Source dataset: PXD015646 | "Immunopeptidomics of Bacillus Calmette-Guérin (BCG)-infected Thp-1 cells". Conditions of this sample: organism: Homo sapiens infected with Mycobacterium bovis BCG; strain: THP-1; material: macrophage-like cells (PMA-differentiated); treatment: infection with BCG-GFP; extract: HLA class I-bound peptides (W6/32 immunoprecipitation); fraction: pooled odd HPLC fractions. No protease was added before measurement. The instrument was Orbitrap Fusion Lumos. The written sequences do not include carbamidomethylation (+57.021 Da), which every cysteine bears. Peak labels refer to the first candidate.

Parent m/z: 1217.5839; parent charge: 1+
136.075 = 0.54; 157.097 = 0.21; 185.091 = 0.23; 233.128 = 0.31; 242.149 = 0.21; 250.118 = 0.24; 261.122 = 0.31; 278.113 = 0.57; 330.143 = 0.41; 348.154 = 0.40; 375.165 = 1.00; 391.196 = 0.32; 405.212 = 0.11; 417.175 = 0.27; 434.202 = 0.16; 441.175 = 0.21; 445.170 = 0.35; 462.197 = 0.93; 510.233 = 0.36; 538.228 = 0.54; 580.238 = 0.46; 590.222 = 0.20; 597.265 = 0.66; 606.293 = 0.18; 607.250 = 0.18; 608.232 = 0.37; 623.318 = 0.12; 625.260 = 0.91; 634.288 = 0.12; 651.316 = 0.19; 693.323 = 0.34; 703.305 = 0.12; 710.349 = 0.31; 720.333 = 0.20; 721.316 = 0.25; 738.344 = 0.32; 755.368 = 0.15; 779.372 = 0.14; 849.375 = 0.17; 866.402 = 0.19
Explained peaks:
136.075,immonium Y
157.097,a2
185.091,b2
348.154,b3
375.165,internal PYN
391.196,internal NYL
405.212,internal YLQ
434.202,a4
441.175,internal YNY
462.197,b4
538.228,internal PYNY
597.265,a5
607.250,b5-H2O
608.232,b5-NH3
625.260,b5
651.316,internal PYNYL
710.349,a6
720.333,b6-H2O
721.316,b6-NH3
738.344,b6
779.372,internal PYNYLQ
849.375,b7-NH3
866.402,b7
Assignment: SPYNYLQVAY, probability 99%
Modified residues: none
Monoisotopic mass: 1216.5764 Da
Order taken from the database: S1-P2, V8-Y10